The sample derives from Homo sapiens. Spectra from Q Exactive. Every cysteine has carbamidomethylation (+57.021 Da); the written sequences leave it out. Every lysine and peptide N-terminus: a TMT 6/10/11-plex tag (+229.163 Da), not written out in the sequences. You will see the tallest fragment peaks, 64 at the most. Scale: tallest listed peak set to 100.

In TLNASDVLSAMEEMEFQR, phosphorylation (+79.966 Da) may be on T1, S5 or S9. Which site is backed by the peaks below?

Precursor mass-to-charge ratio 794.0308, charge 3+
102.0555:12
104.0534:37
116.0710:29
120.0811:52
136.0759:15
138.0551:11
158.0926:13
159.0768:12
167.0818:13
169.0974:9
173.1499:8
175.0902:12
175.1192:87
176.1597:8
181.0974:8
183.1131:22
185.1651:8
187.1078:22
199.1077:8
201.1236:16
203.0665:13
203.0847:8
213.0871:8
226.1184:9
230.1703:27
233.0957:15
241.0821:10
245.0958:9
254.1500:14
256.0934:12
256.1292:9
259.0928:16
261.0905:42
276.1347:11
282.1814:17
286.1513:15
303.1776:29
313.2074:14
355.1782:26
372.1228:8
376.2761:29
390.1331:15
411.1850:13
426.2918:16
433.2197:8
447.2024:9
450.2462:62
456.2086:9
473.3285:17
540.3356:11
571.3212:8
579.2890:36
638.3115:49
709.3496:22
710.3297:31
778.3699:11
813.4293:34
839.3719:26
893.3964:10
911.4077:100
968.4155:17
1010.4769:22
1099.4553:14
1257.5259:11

The evidence from b3 at 638.3115 and b4 at 709.3496 fits T1 and not S5. Judged by b3 at 638.3115, b4 at 709.3496 and b6 at 911.4077, the fit is to T1 and not to S9. The site is T1: T[Phospho]LNASDVLSAMEEMEFQR.

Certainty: 99%
Explained peaks: 102.0555 (Imm-E) | 104.0534 (Imm-M) | 120.0811 (Imm-F) | 158.0926 (y1-NH3) | 159.0768 (internal AS) | 175.0902 (internal AM-CO) | 175.1192 (y1) | 183.1131 (internal LS-H2O) | 201.1236 (internal LS) | 203.0665 (internal SD) | 203.0847 (internal AM) | 230.1703 (tag ion) | 233.0957 (internal ME-CO) | 241.0821 (internal EE-H2O) | 259.0928 (internal EE) | 261.0905 (internal ME) | 276.1347 (internal FQ) | 286.1513 (y2-NH3) | 303.1776 (y2) | 372.1228 (internal MEE-H2O) | 390.1331 (internal MEE) | 411.1850 (b1) | 426.2918 (b2-H3PO4) | 433.2197 (y3-NH3) | 450.2462 (y3) | 540.3356 (b3-H3PO4) | 579.2890 (y4) | 638.3115 (b3) | 709.3496 (b4) | 710.3297 (y5) | 778.3699 (b5-H2O) | 813.4293 (b6-H3PO4) | 839.3719 (y6) | 893.3964 (b6-H2O) | 911.4077 (b6) | 968.4155 (y7) | 1010.4769 (b7) | 1099.4553 (y8) | 1257.5259 (y10)